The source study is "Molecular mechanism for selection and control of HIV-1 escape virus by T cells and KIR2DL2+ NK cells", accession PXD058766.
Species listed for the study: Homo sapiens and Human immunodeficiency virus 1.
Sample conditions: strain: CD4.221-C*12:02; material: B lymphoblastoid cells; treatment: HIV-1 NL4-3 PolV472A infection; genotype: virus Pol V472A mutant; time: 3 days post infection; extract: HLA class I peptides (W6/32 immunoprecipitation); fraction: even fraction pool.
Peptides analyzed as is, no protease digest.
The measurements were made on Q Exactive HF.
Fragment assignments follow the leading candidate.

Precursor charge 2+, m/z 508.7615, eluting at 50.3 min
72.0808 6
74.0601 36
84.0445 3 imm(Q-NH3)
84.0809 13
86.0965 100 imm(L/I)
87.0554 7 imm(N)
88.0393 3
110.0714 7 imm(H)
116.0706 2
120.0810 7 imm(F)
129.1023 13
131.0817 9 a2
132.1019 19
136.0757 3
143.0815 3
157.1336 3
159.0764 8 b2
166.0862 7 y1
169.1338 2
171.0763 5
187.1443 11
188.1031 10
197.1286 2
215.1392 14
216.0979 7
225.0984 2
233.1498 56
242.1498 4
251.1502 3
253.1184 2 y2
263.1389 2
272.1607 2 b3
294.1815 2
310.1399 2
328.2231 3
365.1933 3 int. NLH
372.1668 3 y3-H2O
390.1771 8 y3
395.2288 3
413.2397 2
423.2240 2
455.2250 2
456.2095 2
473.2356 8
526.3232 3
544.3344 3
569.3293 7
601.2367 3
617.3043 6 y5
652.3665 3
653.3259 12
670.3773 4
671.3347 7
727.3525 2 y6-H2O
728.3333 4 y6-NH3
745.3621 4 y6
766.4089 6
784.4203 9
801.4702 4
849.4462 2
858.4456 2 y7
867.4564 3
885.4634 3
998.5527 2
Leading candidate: SAIQNLHSF (confidence 99%)
PTMs: none
Elemental formula: C45H69N13O14
Theoretical neutral mass: 1015.5087 Da
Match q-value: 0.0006
Species: Homo sapiens
Precursor neutral mass: 1015.508 Da
Order not fixed by the main ion series: S1-A2, N5-L6